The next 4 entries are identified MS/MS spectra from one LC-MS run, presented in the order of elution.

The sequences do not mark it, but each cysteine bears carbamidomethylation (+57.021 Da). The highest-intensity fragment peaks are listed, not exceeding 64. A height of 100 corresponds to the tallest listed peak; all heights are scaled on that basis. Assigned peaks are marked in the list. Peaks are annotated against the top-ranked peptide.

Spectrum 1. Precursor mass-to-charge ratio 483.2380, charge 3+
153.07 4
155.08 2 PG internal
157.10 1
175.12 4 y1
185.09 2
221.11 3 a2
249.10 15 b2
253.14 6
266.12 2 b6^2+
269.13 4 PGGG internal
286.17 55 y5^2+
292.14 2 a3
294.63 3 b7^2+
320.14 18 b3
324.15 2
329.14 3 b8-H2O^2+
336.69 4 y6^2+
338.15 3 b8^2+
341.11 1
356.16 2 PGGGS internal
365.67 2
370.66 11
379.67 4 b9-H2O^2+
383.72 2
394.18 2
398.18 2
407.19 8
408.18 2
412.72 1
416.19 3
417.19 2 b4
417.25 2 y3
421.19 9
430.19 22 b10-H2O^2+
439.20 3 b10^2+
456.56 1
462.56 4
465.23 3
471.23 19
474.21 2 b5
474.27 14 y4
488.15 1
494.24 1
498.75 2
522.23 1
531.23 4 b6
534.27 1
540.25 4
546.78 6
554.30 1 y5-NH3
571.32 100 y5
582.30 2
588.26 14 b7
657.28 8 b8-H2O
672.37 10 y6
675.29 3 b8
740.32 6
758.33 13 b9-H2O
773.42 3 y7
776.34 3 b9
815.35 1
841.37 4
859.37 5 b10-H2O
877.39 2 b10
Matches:
- (-17.03)-QHAPGGGSTTPGLER 0.99
Calculated mass: 1446.6852 Da
Share of listed intensity explained: 74%
From protein: NUAK family SNF1-like kinase 2 (NUAK2, Q9H093)
Organism: Homo sapiens

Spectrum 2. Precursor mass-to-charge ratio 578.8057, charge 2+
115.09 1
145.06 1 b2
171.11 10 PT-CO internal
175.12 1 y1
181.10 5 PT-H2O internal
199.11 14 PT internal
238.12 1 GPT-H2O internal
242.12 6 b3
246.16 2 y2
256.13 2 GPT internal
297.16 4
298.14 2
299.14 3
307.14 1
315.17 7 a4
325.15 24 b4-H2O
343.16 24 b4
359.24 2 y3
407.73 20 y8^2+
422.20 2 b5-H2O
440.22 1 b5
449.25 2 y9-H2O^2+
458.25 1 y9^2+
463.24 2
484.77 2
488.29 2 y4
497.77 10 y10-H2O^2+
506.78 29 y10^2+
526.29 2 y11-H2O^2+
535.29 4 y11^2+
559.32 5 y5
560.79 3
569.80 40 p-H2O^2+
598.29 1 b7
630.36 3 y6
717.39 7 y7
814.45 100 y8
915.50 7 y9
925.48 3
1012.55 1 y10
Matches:
- SGPTPSAAELAR 0.99
Calculated mass: 1155.5884 Da
Share of listed intensity explained: 94%
From protein: NUAK family SNF1-like kinase 2 (NUAK2, Q9H093)
Organism: Homo sapiens

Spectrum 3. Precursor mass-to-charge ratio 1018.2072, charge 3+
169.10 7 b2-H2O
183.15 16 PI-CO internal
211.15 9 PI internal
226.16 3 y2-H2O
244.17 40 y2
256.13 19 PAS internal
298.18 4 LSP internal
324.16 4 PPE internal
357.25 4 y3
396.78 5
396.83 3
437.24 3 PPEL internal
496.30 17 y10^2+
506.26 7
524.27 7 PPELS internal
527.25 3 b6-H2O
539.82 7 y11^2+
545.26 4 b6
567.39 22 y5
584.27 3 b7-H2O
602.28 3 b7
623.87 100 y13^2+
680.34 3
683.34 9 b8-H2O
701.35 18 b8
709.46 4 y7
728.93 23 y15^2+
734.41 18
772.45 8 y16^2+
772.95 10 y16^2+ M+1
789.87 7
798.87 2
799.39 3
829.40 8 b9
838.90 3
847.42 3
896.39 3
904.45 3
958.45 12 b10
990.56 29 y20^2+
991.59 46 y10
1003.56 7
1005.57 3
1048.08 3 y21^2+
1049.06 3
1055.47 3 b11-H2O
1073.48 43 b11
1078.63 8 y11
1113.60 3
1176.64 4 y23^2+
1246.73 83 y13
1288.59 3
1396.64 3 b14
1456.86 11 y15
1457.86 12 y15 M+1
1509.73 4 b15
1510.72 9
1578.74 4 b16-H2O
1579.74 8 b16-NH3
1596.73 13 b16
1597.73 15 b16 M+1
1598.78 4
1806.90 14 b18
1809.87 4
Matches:
- VSASAEGVQEDPPELSPIPASPGQAAPLLPK 0.98
Calculated mass: 3051.5764 Da
Share of listed intensity explained: 88%
From protein: NUAK family SNF1-like kinase 2 (NUAK2, Q9H093)
Organism: Homo sapiens

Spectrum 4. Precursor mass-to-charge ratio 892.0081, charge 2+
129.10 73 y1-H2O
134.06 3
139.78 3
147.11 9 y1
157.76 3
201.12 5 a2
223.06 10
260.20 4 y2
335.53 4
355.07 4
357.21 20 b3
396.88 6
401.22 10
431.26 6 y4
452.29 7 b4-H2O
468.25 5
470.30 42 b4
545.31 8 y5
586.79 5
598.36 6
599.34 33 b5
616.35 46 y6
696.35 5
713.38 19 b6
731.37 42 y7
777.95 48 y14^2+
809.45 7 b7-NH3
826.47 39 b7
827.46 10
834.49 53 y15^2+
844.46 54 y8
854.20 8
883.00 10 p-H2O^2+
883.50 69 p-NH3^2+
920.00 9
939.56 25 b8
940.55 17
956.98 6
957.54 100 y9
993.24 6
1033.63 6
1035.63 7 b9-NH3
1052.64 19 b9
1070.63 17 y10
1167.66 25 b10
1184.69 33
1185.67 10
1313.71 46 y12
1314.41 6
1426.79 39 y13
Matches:
- DLKLENILLDANGNIK 0.99
Calculated mass: 1781.9887 Da
Share of listed intensity explained: 83%
From protein: NUAK family SNF1-like kinase 2 (NUAK2, Q9H093)
Organism: Homo sapiens

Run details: Derived from Homo sapiens. Protein digestion was performed with trypsin. The technique used to fragment the peptides was HCD.